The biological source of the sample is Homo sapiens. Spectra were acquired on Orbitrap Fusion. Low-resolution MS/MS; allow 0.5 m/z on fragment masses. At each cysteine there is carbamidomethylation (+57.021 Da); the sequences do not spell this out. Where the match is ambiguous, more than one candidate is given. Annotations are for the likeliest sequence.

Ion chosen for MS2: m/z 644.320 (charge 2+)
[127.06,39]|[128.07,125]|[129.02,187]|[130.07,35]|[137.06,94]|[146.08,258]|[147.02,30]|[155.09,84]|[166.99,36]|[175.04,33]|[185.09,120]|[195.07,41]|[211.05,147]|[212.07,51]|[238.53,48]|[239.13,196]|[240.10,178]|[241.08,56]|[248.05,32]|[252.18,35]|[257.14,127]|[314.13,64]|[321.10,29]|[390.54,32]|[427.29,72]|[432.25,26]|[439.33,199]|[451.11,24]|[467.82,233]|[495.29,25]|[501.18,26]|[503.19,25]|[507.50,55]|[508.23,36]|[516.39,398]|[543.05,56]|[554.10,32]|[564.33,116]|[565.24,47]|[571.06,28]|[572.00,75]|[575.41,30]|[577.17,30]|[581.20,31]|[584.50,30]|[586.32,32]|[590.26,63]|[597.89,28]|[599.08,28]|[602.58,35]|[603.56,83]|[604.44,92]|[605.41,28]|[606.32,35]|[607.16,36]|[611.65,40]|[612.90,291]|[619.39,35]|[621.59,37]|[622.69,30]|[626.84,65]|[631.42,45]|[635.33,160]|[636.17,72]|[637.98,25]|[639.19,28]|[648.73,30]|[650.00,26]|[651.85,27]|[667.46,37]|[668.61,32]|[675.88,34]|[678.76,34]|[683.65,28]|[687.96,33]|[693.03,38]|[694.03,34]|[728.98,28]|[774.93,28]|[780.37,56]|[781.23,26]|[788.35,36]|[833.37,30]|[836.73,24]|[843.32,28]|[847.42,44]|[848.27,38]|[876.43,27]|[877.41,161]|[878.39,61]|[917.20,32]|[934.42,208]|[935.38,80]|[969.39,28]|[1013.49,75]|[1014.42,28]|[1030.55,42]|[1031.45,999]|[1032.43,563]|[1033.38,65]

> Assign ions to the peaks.
185.09 is y1 | 314.13 is y2 | 427.29 is y3 | 564.33 is y4 | 780.37 is y6 | 877.41 is y7 | 439.33 is y7^2 | 934.42 is y8 | 467.82 is y8^2 | 1031.45 is y9 | 516.39 is y9^2 | 257.14 is b2 | 508.23 is b5 | 1013.49 is y9-18 | 239.13 is b2-18 | 577.17 is b6-18 | 843.32 is b8-18 | 635.33 is precursor-18^2 | 565.24 is y4 M+1 | 781.23 is y6 M+1 | 878.39 is y7 M+1 | 935.38 is y8 M+1 | 1032.43 is y9 M+1

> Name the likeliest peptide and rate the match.
QQPGPSEHIER[+10.0083]
Confidence in the match: confident